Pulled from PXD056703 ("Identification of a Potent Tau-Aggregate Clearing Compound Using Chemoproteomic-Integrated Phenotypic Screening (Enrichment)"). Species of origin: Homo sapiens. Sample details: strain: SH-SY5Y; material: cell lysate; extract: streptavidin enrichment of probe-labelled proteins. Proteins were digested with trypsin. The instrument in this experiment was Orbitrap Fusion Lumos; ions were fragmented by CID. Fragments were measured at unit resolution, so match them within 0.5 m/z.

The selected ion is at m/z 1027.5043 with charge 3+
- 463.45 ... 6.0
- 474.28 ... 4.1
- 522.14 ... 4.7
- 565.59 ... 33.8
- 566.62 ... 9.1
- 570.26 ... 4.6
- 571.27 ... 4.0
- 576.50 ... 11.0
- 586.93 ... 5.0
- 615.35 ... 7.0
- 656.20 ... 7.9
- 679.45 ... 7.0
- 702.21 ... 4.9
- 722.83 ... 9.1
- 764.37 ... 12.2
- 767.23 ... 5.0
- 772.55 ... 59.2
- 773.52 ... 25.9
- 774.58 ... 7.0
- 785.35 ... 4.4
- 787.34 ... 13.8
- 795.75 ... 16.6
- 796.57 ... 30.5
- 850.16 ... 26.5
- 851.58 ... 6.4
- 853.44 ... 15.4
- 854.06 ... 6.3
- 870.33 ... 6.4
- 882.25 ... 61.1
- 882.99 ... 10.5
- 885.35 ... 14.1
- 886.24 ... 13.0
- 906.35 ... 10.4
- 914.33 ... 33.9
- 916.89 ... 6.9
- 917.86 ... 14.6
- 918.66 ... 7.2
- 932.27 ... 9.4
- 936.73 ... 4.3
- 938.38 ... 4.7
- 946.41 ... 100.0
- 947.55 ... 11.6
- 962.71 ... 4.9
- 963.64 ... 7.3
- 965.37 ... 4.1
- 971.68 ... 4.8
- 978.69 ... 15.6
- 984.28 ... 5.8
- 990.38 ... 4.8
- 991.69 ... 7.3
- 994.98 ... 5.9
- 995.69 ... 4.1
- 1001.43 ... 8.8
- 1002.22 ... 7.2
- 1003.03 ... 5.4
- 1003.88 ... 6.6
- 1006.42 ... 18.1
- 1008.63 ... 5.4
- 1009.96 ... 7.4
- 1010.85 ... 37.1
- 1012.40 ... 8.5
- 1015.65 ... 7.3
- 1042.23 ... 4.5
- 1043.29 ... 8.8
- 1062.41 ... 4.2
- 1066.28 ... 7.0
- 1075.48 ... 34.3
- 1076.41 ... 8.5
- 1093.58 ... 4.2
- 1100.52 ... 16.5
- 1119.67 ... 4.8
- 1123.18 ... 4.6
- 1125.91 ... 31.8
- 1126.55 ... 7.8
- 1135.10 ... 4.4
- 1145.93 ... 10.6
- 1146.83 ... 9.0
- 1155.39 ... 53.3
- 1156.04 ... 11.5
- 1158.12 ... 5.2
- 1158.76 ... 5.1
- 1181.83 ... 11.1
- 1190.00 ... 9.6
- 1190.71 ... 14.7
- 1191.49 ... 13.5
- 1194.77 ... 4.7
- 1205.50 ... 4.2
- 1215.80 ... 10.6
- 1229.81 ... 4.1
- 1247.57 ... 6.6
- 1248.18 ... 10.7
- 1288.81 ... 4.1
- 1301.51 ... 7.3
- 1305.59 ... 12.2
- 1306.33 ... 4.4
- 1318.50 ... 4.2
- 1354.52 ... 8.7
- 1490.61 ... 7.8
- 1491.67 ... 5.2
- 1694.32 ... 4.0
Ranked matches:
- IGDGEDDETEEGAGDM(ox)SQVK(tmt)PVLSK(tmt): firm, 99%
Modified residues: oxidation on M16, a TMT 6/10/11-plex tag on K20 and a TMT 6/10/11-plex tag on K25 | Chemical formula: C122[13C]8H212N30[15N]2O51S | Monoisotopic mass: 3079.4909 Da | Mass error: +0.1 ppm | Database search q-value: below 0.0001 | Taxon: Homo sapiens
Labelled peaks: y2 at 463.45, y6²⁺ at 565.59, y3 at 576.50, b7 at 702.21, y5 at 772.55, y5 M+1 at 773.52, y11²⁺ at 853.44, y12²⁺ at 882.25, b9-H2O at 914.33, y13²⁺ or b18-H2O²⁺ at 917.86, b9 at 932.27, y14²⁺ at 946.41, y15²⁺ at 1010.85, b10-H2O at 1043.29, y16²⁺ at 1075.48, y17²⁺ at 1125.91, b20-H2O²⁺ at 1145.93, b20²⁺ at 1155.39, y18²⁺ at 1190.00, y20²⁺ at 1305.59, b13 at 1318.50, b15 at 1490.61, b15 M+1 at 1491.67